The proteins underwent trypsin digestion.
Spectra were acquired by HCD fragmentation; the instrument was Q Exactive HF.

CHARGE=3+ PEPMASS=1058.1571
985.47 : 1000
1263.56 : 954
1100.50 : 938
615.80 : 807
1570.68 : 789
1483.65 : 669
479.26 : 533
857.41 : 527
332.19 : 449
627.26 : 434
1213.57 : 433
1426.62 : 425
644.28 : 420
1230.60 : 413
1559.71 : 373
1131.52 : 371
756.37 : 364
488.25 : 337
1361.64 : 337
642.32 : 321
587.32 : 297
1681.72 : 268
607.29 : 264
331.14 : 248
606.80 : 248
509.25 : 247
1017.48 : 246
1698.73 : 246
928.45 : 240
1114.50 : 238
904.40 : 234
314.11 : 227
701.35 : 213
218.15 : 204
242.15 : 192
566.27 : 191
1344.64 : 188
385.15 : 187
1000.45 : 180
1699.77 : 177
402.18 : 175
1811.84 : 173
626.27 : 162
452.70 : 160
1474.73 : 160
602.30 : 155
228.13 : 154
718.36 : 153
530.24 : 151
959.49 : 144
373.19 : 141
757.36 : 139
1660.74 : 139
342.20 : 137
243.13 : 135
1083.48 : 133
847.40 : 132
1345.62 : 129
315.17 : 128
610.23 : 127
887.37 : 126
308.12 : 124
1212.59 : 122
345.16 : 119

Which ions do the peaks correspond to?
218.15 is y2+; 228.13 is int(LN); 242.15 is int(IQ); 308.12 is int(SGY); 314.11 is b3-NH3+; 315.17 is y3-NH3+; 331.14 is b3+; 332.19 is y3+; 345.16 is int(NVM); 373.19 is int(MIQ); 385.15 is b4-NH3+; 402.18 is b4+; 479.26 is y4+; 488.25 is int(NPYL); 530.24 is b5+; 587.32 is int(PYLNV); 626.27 is b6-H2O+; 627.26 is b6-NH3+; 642.32 is y5+; 644.28 is b6+; 718.36 is int(PYLNVM); 756.37 is y6+; 857.41 is y7+; 887.37 is b8-NH3+; 904.40 is b8+; 928.45 is y8+; 985.47 is y9+; 1000.45 is b9-NH3+; 1017.48 is b9+; 1083.48 is y10-NH3+; 1100.50 is y10+; 1114.50 is b10-NH3+; 1131.52 is b10+; 1212.59 is b11-H2O+; 1213.57 is b11-NH3+; 1230.60 is b11+; 1263.56 is y11+; 1361.64 is b12+; 1426.62 is y12+; 1474.73 is b13+; 1483.65 is y13+; 1570.68 is y14+; 1681.72 is y15-NH3+; 1698.73 is y15+; 1811.84 is y16+

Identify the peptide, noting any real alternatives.
QAMAQNPYLNVMIQSGYYDGATNYFNAK (99%)

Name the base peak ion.
At m/z 985.47: y9+, corresponding to the last 9 residues (GATNYFNAK), charge 1+.

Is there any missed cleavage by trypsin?
The peptide contains none.